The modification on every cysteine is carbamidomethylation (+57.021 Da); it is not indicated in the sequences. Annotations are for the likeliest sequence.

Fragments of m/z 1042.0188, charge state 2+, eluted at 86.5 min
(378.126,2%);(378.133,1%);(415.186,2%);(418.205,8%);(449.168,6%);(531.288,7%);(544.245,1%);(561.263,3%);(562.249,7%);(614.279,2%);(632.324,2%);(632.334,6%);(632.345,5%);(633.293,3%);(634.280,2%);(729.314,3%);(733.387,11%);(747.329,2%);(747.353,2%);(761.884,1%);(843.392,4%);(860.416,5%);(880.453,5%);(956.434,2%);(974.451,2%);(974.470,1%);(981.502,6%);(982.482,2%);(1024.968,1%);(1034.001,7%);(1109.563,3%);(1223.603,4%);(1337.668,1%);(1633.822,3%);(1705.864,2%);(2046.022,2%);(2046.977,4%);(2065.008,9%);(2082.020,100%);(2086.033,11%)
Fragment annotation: 418.205 y3, 531.288 y4, 632.334 y5, 733.387 y6, 880.453 y7, 981.502 y8, 1109.563 y9, 1223.603 y10, 1705.864 y15, 378.126 b3, 449.168 b4, 562.249 b5, 633.293 b6, 747.329 b7, 860.416 b8, 974.451 b9, 544.245 b5-H2O, 729.314 b7-H2O, 843.392 b8-NH3, 956.434 b9-H2O, 415.186 int(N[Deamidated]DAL)
Top hit: FN[Deamidated]DALANLNQTFTTLENR - 95%
Modifications: deamidation on N2
Molecular formula: C90H139N25O32
Backbone bonds with an ion: 13 of 17
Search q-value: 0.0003
Protein: Internal (Core) protein (A0A6M4B765)
Protein positions: 249-266
Measured neutral mass: 2082.023 Da
Order not fixed by the main ion series: F1-D3, E16-R18

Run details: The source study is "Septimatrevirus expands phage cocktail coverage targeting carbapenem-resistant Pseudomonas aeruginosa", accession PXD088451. Digestion enzyme: trypsin. MS/MS acquired on timsTOF HT.